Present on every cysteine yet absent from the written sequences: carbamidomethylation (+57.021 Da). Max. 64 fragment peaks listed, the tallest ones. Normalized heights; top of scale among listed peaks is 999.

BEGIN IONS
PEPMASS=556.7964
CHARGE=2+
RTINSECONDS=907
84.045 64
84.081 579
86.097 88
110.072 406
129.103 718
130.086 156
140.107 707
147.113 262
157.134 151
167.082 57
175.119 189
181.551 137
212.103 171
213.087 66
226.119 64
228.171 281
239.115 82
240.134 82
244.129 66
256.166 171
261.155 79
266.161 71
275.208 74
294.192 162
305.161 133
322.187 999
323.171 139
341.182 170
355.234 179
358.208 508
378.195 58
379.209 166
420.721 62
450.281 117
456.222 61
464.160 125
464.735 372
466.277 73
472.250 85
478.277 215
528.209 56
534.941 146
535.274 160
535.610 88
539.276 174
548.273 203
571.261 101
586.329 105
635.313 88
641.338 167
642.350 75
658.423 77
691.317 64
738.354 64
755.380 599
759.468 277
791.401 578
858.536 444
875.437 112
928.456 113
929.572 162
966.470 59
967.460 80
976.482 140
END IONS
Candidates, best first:
- K[Propionyl]HGVYNPNK (prob. 85%)
- [Propionyl]-KHGVYNPNK (prob. 5%)
Elemental formula: C50H77N15O14
Precursor mass error: +0.7 ppm
Matched intensity: 59%
Cleavages seen: 8 of 8
Protein: Malate dehydrogenase, mitochondrial (MDH2, P40926)
Location: 157-165
Interpreted peaks for the leading candidate:
322.19 b2
129.10 y1-H2O
755.38 b6
84.08 Imm-K-NH3
791.40 y7
358.21 y3
110.07 Imm-H
464.74 y8++
147.11 y1
478.28 b4
212.10 int(NP)
341.18 y3-NH3
641.34 b5
379.21 b3
294.19 a2
130.09 y1-NH3
157.13 a1
305.16 b2-NH3
450.28 a4
928.46 y8
635.31 y5
472.25 y4
261.16 y2
244.13 y2-NH3
738.35 b6-NH3
456.22 y8-NH3++
966.47 b8
378.20 b6++

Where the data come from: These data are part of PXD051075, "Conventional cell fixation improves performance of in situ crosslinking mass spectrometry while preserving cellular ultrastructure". Organisms in this study: Escherichia coli and Homo sapiens. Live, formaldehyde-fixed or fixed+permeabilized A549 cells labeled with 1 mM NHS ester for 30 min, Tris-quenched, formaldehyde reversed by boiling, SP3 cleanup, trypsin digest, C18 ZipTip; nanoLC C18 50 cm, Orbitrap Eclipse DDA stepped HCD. Sample details: strain: A549; material: cells; treatment: no fixation; dose: 1 mM labeling reagent; time: 30 min labeling; medium: Ham's F-12K with 10% FBS. The sample was digested using trypsin. How were the spectra acquired? On Orbitrap Eclipse, using HCD.